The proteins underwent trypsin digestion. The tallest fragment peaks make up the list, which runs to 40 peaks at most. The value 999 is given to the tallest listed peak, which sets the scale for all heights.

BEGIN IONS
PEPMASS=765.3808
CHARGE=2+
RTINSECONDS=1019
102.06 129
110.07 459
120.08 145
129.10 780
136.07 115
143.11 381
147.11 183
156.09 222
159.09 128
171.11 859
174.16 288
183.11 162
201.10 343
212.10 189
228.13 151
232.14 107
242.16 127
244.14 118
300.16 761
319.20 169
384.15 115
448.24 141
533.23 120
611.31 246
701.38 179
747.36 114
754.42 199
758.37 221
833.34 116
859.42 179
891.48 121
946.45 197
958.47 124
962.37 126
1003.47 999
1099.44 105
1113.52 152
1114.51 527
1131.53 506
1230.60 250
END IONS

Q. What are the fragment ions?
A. y3 at 319.20, y4 at 448.24, y5 at 611.31, y6 at 758.37, y7 at 859.42, y8 at 946.45, y9 at 1003.47, y10 at 1131.53, y11 at 1230.60, b2 at 171.11, b3 at 300.16, y10-H2O at 1113.52, y10-NH3 at 1114.51, imm. F at 120.08, imm. Y at 136.07

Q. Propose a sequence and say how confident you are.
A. VAEVQGSTFYETAK
Confidence: 99%

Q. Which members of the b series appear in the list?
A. b2 and b3.

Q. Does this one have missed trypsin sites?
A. Missed cleavages: none.

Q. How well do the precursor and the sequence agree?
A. The m/z should be 765.3777 in theory, so the error is +4.0 ppm.